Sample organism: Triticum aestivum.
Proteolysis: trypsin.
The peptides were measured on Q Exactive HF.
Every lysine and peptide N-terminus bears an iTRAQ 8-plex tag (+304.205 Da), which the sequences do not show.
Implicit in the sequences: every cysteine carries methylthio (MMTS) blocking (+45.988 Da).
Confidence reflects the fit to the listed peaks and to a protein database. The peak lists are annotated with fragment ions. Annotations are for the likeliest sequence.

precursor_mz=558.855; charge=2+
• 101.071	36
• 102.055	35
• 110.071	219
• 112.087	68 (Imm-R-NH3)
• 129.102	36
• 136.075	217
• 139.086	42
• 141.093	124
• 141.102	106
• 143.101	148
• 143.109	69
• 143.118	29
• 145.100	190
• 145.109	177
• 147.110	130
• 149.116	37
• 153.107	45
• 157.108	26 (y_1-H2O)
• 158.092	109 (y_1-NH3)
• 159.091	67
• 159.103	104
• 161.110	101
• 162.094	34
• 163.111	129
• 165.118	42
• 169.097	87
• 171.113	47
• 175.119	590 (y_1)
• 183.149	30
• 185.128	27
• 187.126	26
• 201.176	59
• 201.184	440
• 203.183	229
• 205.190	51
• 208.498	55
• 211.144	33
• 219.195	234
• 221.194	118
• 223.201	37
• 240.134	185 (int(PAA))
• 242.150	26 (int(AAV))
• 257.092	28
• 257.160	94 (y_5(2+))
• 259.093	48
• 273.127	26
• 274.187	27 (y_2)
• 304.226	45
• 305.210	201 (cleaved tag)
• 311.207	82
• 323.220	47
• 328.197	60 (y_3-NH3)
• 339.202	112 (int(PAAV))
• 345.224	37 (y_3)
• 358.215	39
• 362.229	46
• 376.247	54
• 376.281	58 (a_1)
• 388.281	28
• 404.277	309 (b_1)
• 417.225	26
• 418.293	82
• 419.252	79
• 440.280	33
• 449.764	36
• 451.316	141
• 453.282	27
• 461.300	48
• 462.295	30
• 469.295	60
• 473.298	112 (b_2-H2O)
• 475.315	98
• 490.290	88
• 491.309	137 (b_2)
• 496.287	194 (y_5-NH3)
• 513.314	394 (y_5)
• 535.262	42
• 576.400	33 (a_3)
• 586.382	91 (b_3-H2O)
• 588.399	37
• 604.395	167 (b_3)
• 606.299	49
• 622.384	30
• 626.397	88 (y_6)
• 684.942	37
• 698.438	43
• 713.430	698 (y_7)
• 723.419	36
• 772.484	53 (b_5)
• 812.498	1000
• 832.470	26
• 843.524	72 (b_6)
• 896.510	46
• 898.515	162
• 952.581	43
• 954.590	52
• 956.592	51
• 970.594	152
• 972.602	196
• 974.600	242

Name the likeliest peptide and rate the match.
VSIPAAVR, 99%

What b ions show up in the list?
b1, b2, b3, b5 and b6.

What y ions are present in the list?
y1, y2, y3, y5, y6 and y7.